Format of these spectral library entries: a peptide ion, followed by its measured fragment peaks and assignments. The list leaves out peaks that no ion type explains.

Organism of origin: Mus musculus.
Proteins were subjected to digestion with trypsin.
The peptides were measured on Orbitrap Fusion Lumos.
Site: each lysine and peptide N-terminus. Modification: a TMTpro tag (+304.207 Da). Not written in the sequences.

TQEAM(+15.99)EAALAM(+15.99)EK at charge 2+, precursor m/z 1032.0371
- 1088.556 (999) b_8-64;
- 451.321 (848) y_1;
- 1017.517 (698) b_7-64;
- 1201.647 (686) b_9-64;
- 946.480 (588) b_6-64;
- 406.263 (583) b_1;
- 1152.555 (580) b_8;
- 1272.683 (545) b_10-64;
- 663.404 (494) y_3-64;
- 305.215 (486) intact tag;
- 663.360 (484) b_3;
- 798.435 (459) y_4;
- 847.523 (428) y_5-64;
- 734.400 (407) b_4;
- 734.440 (389) y_4-64;
- 580.363 (386) y_2;
- 918.561 (383) y_6-64;
- 534.321 (383) b_2;
- 1081.517 (330) b_7;
- 1336.688 (329) b_10;
- 635.370 (309) a_3;
- 1010.482 (295) b_6;
- 989.597 (287) y_7-64;
- 817.437 (235) b_5-64;
- 727.400 (229) y_3;
- 706.405 (194) a_4;
- 911.520 (170) y_5;
- 506.327 (166) a_2;
- 378.269 (137) a_1;
- 881.436 (131) b_5;
- 982.560 (127) y_6;
- 1118.644 (115) y_8-64
Conf.: 0.99

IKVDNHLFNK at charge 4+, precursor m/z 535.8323
- 1178.738 (999) b_5;
- 712.430 (457) y_3;
- 110.071 (433) Imm-H;
- 1315.797 (321) b_6;
- 1287.802 (313) a_6;
- 1064.695 (287) b_4;
- 565.362 (285) y_2;
- 451.319 (237) y_1;
- 120.081 (156) Imm-F;
- 305.214 (121) intact tag;
- 825.515 (95) y_4;
- 1298.773 (86) b_6-17;
- 418.298 (72) b_1;
- 850.600 (68) b_2;
- 1150.744 (62) a_5;
- 252.109 (37) NH internal;
- 1400.886 (31) a_7;
- 949.669 (28) b_3;
- 695.406 (25) y_3-17;
- 1428.883 (24) b_7;
- 548.336 (22) y_2-17;
- 1076.617 (21) y_6;
- 1689.989 (18) b_9;
- 365.193 (17) NHL internal;
- 224.114 (17) NH-28 internal;
- 761.449 (15) KVDN internal
Conf.: 0.99